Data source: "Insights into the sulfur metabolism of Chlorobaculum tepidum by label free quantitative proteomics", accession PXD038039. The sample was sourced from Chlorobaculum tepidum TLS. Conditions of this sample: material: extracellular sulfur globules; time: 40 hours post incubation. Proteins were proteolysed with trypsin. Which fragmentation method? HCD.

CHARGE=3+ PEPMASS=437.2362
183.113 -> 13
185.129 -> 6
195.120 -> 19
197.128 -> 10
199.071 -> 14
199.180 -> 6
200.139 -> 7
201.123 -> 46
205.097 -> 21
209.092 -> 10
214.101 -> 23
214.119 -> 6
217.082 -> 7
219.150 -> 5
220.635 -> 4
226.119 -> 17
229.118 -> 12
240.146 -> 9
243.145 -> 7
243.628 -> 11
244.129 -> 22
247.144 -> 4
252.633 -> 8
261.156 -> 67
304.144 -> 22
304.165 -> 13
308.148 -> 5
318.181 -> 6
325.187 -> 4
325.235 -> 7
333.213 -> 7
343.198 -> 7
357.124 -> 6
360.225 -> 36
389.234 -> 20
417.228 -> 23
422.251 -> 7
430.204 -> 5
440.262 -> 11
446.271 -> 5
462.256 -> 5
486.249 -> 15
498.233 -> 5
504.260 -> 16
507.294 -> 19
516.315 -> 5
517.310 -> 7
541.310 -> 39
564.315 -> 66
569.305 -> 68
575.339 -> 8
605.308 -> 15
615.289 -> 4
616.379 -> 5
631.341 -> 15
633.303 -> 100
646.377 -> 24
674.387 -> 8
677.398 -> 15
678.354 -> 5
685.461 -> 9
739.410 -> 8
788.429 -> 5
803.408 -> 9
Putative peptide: RM(+15.99)ISELGFVNK, 0.99
PTMs: oxidation on M2 | Intensity explained: 71% | Backbone bonds with an ion: 8 of 10 | Protein: Phosphate-binding protein (CT0895, Q8KDZ9) | Precursor neutral mass: 1308.687 Da
Peak annotations: 633.303 -> b5, 569.305 -> b5-CH4SO, 261.156 -> y2, 564.315 -> y5, 201.123 -> internal IS, 360.225 -> y3, 417.228 -> b3, 244.129 -> y2-NH3, 304.144 -> b2, 205.097 -> internal GF, 389.234 -> a3, 507.294 -> y4, 504.260 -> b4, 605.308 -> a5, 486.249 -> b4-H2O, 677.398 -> y6, 199.071 -> internal SE-H2O, 183.113 -> internal IS-H2O, 304.165 -> internal GFV, 243.628 -> b4-H2O++, 440.262 -> b4-CH4SO, 240.146 -> b2-CH4SO, 803.408 -> b7, 252.633 -> b4++, 739.410 -> b7-CH4SO, 217.082 -> internal SE, 243.145 -> y2-H2O, 343.198 -> y3-NH3, 214.119 -> internal VN, 318.181 -> internal LGF, 788.429 -> y7-H2O, 219.150 -> internal FV-CO, 308.148 -> b5-H2O++, 615.289 -> b5-H2O, 247.144 -> internal FV